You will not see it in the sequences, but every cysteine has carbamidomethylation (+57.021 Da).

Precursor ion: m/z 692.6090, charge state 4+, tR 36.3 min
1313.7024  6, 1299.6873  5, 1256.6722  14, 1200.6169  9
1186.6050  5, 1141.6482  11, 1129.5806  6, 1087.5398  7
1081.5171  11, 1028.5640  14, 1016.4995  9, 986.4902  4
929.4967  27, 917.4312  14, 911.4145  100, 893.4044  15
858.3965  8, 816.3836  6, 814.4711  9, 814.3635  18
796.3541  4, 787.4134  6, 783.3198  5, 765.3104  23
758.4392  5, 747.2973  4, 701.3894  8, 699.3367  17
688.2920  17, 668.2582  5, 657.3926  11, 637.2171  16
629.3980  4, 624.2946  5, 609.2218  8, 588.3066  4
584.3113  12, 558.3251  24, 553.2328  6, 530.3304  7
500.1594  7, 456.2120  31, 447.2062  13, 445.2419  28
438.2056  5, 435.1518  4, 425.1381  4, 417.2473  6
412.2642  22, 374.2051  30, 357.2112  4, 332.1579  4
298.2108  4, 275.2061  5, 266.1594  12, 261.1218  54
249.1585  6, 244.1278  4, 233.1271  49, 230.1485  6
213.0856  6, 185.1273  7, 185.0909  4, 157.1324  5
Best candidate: PYIALVTKPGVTM[+15.9949]ADLGIPDDGDHKK (75%); or PYIALVTKP[+15.9949]GVTMADLGIPDDGDHKK (20%)
From protein: Uncharacterized protein (Fjoh_3206, A5FEZ9) | Position in protein: 70-95 | Species: Flavobacterium johnsoniae | Neutral mass: 2766.407 Da
Interpreted peaks (first sequence):
1313.7024  6 none, 1299.6873  5 none, 1256.6722  14 none, 1200.6169  9 none
1186.6050  5 none, 1141.6482  11 none, 1129.5806  6 none, 1087.5398  7 none
1081.5171  11 y10, 1028.5640  14 none, 1016.4995  9 none, 986.4902  4 none
929.4967  27 none, 917.4312  14 none, 911.4145  100 y8, 893.4044  15 y8-H2O
858.3965  8 none, 816.3836  6 none, 814.4711  9 none, 814.3635  18 y7
796.3541  4 y7-H2O, 787.4134  6 b15++, 783.3198  5 none, 765.3104  23 none
758.4392  5 b7, 747.2973  4 none, 701.3894  8 none, 699.3367  17 y6
688.2920  17 none, 668.2582  5 none, 657.3926  11 b6, 637.2171  16 internal PDDGDH
629.3980  4 a6, 624.2946  5 none, 609.2218  8 none, 588.3066  4 none
584.3113  12 y5, 558.3251  24 b5, 553.2328  6 none, 530.3304  7 a5
500.1594  7 internal PDDGD, 456.2120  31 y8++, 447.2062  13 y8-H2O++, 445.2419  28 b4
438.2056  5 internal GDHK, 435.1518  4 internal TM[+15.9949]AD, 425.1381  4 internal DGDH, 417.2473  6 a4
412.2642  22 y3, 374.2051  30 b3, 357.2112  4 none, 332.1579  4 none
298.2108  4 internal IAL, 275.2061  5 y2, 266.1594  12 internal HK, 261.1218  54 b2
249.1585  6 none, 244.1278  4 none, 233.1271  49 a2, 230.1485  6 internal TK
213.0856  6 internal PD, 185.1273  7 internal IA, 185.0909  4 internal PD-CO, 157.1324  5 internal IA-CO

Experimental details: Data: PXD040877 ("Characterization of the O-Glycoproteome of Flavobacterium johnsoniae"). Organism of origin: Flavobacterium johnsoniae UW101. Sample details: strain: UW101; material: soluble fraction; extract: SDS-PAGE gel bands, trypsin digest. Protein cleavage by trypsin. Mass spectrometer: Orbitrap Fusion Lumos.